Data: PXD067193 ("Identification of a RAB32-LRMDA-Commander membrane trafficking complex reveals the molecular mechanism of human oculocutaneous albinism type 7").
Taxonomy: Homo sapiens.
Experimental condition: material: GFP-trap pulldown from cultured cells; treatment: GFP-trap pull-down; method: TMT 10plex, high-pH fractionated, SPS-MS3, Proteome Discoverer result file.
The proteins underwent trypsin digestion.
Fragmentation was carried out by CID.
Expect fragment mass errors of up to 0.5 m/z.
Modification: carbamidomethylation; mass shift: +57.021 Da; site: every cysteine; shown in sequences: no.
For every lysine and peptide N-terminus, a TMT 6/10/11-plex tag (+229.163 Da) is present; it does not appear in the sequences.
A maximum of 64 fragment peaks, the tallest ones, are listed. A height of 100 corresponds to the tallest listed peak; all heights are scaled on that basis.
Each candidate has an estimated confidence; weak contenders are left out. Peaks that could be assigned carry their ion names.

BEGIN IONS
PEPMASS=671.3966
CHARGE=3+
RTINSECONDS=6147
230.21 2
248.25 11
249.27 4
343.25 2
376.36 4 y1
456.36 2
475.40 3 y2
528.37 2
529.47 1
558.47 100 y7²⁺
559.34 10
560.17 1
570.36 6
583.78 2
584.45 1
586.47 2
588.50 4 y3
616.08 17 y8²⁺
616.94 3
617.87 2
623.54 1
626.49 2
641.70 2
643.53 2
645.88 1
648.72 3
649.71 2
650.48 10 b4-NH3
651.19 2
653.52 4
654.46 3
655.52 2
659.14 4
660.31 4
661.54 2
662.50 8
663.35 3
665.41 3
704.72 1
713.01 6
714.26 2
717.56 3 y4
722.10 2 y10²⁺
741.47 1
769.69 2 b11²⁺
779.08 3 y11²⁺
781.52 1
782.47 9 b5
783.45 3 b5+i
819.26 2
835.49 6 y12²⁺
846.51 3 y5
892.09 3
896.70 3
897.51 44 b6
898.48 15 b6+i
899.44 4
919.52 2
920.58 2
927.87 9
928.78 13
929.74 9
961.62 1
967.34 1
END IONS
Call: LLNPDDLREEIVK (very high, 99%)
Formula: C84[13C]8H156N20[15N]2O27; Calculated monoisotopic mass: 2011.1719 Da; Explained intensity: 59%; From protein: Ankyrin repeat and LEM domain-containing protein 2 (ANKLE2, Q86XL3); Protein positions: 74-86; Organism: Homo sapiens